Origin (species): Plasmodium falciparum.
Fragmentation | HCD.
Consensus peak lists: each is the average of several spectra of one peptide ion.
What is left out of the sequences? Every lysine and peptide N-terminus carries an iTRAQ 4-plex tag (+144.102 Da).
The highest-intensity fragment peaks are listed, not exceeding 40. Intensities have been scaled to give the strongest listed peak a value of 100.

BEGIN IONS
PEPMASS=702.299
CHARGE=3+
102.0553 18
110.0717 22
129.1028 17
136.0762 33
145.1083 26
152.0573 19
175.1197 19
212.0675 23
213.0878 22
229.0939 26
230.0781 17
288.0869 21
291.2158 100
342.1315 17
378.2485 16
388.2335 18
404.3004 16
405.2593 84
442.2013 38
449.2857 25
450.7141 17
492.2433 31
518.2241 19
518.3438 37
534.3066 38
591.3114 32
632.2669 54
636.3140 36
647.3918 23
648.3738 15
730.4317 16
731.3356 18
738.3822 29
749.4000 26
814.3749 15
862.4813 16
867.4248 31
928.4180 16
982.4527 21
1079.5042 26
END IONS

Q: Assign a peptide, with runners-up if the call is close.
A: DEENVT(+79.97)NPDEFVTSER [high, 99%]

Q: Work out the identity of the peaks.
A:
175.1197: y1
492.2433: y4
591.3114: y5
738.3822: y6
867.4248: y7
982.4527: y8
1079.5042: y9
518.2241: b3
632.2669: b4
731.3356: b5
814.3749: b6-H3PO4
928.4180: b7-H3PO4
342.1315: int(PDE)
102.0553: imm E
145.1083: cleaved tag

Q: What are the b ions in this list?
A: b3, b4 and b5.

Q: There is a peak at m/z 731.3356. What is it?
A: m/z 731.3356 is labelled b5, which refers to the first 5 residues (DEENV), charge 1+.